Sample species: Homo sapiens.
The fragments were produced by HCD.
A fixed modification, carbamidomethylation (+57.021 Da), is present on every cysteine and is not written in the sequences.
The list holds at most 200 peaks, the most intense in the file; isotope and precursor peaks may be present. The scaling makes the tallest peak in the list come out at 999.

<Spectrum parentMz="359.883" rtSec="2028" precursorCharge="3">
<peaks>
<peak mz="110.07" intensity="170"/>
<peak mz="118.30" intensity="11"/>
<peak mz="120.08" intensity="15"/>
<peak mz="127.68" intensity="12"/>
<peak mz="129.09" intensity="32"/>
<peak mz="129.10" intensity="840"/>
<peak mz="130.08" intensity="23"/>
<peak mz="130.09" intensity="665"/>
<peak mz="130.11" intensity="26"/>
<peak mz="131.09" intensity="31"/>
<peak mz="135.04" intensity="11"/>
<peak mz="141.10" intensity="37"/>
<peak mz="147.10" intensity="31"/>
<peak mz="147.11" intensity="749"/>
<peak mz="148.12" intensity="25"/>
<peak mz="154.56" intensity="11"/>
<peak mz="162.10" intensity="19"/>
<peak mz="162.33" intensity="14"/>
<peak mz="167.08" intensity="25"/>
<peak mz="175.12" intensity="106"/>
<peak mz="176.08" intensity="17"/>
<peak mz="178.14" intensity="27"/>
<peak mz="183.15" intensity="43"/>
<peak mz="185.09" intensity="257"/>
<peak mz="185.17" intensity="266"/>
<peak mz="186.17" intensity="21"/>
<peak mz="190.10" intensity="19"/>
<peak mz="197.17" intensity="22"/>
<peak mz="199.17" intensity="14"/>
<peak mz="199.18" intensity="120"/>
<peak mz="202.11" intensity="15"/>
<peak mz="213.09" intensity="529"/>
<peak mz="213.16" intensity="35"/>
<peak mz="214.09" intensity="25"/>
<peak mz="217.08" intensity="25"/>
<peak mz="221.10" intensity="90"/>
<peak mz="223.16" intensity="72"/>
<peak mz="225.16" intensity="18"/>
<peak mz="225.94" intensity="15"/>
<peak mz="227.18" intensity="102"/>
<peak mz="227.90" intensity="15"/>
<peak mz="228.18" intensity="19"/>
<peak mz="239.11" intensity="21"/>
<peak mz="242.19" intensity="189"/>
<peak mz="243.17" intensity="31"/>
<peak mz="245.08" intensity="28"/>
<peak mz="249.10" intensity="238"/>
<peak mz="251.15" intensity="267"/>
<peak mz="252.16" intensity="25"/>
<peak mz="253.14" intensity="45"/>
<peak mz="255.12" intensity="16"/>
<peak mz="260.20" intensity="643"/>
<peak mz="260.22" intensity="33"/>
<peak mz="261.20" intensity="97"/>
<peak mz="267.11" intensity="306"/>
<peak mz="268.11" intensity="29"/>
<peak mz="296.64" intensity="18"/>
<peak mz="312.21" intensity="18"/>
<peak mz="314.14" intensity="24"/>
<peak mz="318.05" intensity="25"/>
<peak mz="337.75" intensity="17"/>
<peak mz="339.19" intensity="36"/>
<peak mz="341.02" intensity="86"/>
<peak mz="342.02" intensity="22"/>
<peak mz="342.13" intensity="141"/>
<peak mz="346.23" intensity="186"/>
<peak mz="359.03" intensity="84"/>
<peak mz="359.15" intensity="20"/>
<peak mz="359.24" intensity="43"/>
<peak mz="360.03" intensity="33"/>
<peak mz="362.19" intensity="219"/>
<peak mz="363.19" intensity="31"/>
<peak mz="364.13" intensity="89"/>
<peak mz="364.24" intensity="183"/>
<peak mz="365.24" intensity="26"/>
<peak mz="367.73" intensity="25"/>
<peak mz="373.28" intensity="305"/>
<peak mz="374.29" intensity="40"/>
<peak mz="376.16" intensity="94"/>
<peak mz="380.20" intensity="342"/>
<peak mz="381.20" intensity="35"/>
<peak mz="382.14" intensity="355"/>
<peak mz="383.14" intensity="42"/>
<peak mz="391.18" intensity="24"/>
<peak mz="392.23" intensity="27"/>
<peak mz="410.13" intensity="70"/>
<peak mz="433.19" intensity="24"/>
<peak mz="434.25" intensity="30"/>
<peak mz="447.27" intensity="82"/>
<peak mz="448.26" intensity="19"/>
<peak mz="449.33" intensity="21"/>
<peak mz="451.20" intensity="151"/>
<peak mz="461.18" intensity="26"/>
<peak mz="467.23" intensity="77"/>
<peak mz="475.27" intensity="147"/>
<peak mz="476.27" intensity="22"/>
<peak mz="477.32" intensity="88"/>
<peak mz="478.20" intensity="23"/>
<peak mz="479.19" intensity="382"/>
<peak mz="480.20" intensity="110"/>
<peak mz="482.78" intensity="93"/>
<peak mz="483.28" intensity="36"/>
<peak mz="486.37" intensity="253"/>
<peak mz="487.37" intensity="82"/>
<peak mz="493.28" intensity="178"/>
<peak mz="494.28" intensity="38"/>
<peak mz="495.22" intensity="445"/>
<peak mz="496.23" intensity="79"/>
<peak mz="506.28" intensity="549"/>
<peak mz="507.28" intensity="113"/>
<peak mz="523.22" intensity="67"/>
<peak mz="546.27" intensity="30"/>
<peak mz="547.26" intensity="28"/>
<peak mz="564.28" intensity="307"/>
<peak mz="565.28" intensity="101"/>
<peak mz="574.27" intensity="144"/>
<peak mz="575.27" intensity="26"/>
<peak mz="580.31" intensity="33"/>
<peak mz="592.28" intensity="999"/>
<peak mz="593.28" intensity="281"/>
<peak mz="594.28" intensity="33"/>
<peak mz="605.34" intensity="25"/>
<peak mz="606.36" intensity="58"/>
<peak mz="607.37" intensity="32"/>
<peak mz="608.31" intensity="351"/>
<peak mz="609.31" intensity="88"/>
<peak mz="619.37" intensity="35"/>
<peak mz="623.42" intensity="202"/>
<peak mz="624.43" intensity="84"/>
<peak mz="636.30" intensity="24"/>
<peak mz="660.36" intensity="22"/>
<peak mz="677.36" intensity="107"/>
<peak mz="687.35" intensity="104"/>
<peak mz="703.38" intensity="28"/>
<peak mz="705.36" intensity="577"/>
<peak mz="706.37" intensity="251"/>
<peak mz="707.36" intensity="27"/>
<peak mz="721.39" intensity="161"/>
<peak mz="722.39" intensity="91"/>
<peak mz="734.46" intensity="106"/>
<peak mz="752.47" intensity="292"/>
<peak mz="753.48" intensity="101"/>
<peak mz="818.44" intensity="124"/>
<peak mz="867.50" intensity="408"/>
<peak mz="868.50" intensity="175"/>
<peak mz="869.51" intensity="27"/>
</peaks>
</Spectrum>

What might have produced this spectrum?
IPDEHLILK (prob. 99%)

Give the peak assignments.
147.11 [y1], 260.20 [y2], 373.28 [y3], 486.37 [y4], 623.42 [y5], 312.21 [y5²⁺], 752.47 [y6], 867.50 [y7], 434.25 [y7²⁺], 482.78 [y8²⁺], 592.28 [b5], 296.64 [b5²⁺], 705.36 [b6], 818.44 [b7], 129.10 [y1-H2O], 130.09 [y1-NH3], 242.19 [y2-H2O], 243.17 [y2-NH3], 734.46 [y6-H2O], 367.73 [y6-H2O²⁺], 574.27 [b5-H2O], 687.35 [b6-H2O], 183.15 [a2], 564.28 [a5], 677.36 [a6], 342.13 [int. PDE], 362.19 [int. EHL-H2O], 364.13 [int. DEH-H2O], 364.24 [int. HLI], 380.20 [int. EHL], 382.14 [int. DEH], 477.32 [int. HLIL], 479.19 [int. PDEH], 493.28 [int. EHLI], 495.22 [int. DEHL], 110.07 [imm(H)], 130.11 [y1-H2O iso1], 131.09 [y1-NH3 iso1], 148.12 [y1 iso1], 261.20 [y2 iso1], 363.19 [int. EHL-H2O iso1], 365.24 [int. HLI iso1], 374.29 [y3 iso1], 381.20 [int. EHL iso1], 383.14 [int. DEH iso1], 480.20 [int. PDEH iso1], 483.28 [y8²⁺ iso1], 487.37 [y4 iso1], 494.28 [int. EHLI iso1], 496.23 [int. DEHL iso1], 565.28 [a5 iso1], 575.27 [b5-H2O iso1], 593.28 [b5 iso1], 594.28 [b5 iso2], 624.43 [y5 iso1], 706.37 [b6 iso1], 753.48 [y6 iso1], 868.50 [y7 iso1], 869.51 [y7 iso2]

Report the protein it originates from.
Protein transport protein Sec31A (SEC31A, O94979), residues 1112 to 1120.